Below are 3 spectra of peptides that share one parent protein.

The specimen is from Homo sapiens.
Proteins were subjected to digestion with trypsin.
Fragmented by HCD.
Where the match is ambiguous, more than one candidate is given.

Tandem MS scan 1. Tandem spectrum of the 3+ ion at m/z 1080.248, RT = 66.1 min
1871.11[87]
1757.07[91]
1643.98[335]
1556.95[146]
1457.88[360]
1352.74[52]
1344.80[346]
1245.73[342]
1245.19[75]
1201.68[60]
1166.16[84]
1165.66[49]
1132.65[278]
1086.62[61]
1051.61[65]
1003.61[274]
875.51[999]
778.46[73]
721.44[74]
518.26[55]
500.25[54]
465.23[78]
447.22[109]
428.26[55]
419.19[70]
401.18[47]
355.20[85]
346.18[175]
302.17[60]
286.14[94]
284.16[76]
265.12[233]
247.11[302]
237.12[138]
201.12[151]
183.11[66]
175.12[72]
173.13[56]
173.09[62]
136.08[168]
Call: YTVTATNSAGTATENLSVIVLEKPGPPVGPVR [very high]
Assigned peaks:
1871.11[87] <y18>
1757.07[91] <y17>
1643.98[335] <y16>
1556.95[146] <y15>
1457.88[360] <y14>
1352.74[52] <?>
1344.80[346] <y13>
1245.73[342] <y12>
1245.19[75] <?>
1201.68[60] <?>
1166.16[84] <y23^2+i>
1165.66[49] <y23^2>
1132.65[278] <y11>
1086.62[61] <y21^2>
1051.61[65] <?>
1003.61[274] <y10>
875.51[999] <y9>
778.46[73] <y8>
721.44[74] <y7>
518.26[55] <b5-18>
500.25[54] <?>
465.23[78] <b4>
447.22[109] <b4-18>
428.26[55] <y4>
419.19[70] <?>
401.18[47] <?>
355.20[85] <int. EKP>
346.18[175] <b3-18>
302.17[60] <int. TVT>
286.14[94] <?>
284.16[76] <int. TVT-18>
265.12[233] <b2>
247.11[302] <b2-18>
237.12[138] <a2>
201.12[151] <int. TV>
183.11[66] <int. TV-18>
175.12[72] <y1>
173.13[56] <int. TV-28>
173.09[62] <int. TA>
136.08[168] <Imm-Y>

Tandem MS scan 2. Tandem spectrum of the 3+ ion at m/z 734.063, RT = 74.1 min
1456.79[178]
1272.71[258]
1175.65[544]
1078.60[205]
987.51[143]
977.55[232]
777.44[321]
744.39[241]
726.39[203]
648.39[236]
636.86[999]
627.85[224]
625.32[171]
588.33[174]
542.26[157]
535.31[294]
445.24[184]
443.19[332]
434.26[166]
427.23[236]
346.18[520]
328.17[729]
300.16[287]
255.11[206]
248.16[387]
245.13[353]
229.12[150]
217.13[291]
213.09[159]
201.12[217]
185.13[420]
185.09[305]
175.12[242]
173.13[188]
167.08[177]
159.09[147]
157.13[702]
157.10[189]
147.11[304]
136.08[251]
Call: ALDPFTVPSPPTSLEITSVTK [very high]
Assigned peaks:
1456.79[178] <y14>
1272.71[258] <y12>
1175.65[544] <y11>
1078.60[205] <y10>
987.51[143] <?>
977.55[232] <y9>
777.44[321] <y7>
744.39[241] <b7>
726.39[203] <b7-18>
648.39[236] <y6>
636.86[999] <y12^2>
627.85[224] <y12-18^2>
625.32[171] <int. PPTSLE>
588.33[174] <y11^2>
542.26[157] <?>
535.31[294] <y5>
445.24[184] <int. PFTV>
443.19[332] <?>
434.26[166] <y4>
427.23[236] <?>
346.18[520] <int. PFT>
328.17[729] <int. PFT-18>
300.16[287] <b3>
255.11[206] <?>
248.16[387] <y2>
245.13[353] <int. PF>
229.12[150] <int. LD>
217.13[291] <int. PF-28>
213.09[159] <int. DP>
201.12[217] <int. TV>
185.13[420] <b2>
185.09[305] <int. PS>
175.12[242] <?>
173.13[188] <int. TV-28>
167.08[177] <int. PS-18>
159.09[147] <?>
157.13[702] <a2>
157.10[189] <int. PS-28>
147.11[304] <y1>
136.08[251] <?>

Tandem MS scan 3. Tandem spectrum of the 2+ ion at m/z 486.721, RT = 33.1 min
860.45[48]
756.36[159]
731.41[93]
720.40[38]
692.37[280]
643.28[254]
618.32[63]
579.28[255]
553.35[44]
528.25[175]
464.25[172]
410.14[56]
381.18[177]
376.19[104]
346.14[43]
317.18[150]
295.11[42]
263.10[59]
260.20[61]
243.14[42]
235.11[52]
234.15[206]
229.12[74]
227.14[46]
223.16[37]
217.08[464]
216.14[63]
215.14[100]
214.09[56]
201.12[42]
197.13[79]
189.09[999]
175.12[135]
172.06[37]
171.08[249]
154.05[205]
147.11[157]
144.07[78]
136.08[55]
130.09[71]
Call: SELDFM[Oxidation]SK [very high]
Assigned peaks:
860.45[48] <?>
756.36[159] <y6>
731.41[93] <?>
720.40[38] <?>
692.37[280] <y6-64>
643.28[254] <y5>
618.32[63] <?>
579.28[255] <y5-64>
553.35[44] <?>
528.25[175] <y4>
464.25[172] <y4-64>
410.14[56] <int. DFM[Oxidation]>
381.18[177] <y3>
376.19[104] <int. LDF>
346.14[43] <?>
317.18[150] <y3-64>
295.11[42] <int. FM[Oxidation]>
263.10[59] <int. DF>
260.20[61] <?>
243.14[42] <int. EL>
235.11[52] <int. DF-28>
234.15[206] <y2>
229.12[74] <int. LD>
227.14[46] <?>
223.16[37] <?>
217.08[464] <b2>
216.14[63] <y2-18>
215.14[100] <int. EL-28>
214.09[56] <?>
201.12[42] <int. LD-28>
197.13[79] <?>
189.09[999] <a2>
175.12[135] <?>
172.06[37] <?>
171.08[249] <?>
154.05[205] <?>
147.11[157] <y1>
144.07[78] <?>
136.08[55] <?>
130.09[71] <y1-17>

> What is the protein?
Titin (TTN, Q8WZ42).